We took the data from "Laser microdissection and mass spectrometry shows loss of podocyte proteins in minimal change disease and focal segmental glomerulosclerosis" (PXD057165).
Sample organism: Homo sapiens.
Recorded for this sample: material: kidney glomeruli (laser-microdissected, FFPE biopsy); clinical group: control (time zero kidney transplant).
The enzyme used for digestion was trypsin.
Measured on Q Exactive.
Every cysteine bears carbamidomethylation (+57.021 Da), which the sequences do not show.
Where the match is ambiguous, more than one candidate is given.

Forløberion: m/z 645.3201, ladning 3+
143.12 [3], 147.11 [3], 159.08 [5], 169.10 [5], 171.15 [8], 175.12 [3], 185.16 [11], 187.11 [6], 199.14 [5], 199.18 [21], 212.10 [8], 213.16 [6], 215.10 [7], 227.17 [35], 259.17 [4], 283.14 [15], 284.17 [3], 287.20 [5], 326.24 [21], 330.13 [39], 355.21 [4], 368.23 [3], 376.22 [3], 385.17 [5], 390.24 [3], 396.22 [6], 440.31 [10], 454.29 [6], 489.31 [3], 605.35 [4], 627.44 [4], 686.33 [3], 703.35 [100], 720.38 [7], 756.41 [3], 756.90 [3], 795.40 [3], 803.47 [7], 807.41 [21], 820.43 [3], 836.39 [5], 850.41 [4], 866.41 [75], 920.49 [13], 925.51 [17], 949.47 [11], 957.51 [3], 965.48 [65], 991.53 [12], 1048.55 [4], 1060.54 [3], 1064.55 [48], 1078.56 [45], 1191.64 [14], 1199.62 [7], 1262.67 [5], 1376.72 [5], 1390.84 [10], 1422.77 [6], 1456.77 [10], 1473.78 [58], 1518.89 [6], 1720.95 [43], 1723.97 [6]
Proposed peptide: VDDMPNALSALSDLHAHK 99%
PTMs: none
Elemental formula: C82H132N24O28S
Theoretical neutral mass: 1932.9364 Da
Intensity explained: 43%
Source protein: Hemoglobin subunit alpha (HBA1, P69905)
Neutral mass: 1932.938 Da
Termini: one end was not made by the enzyme
Residues the ladder does not order: V1-D2, L14-H15
Assignments:
147.11  y_1
159.08  int. SA
187.11  a_2
212.10  int. PN
215.10  b_2
283.14  int. PNA
284.17  y_2
330.13  b_3
355.21  y_3
396.22  int. PNAL
605.35  y_5
703.35  y_6-NH3
720.38  y_6
807.41  y_7
920.49  y_8
991.53  y_9
1060.54  y_10-H2O
1078.56  y_10
1191.64  y_11
1262.67  y_12
1376.72  y_13
1473.78  y_14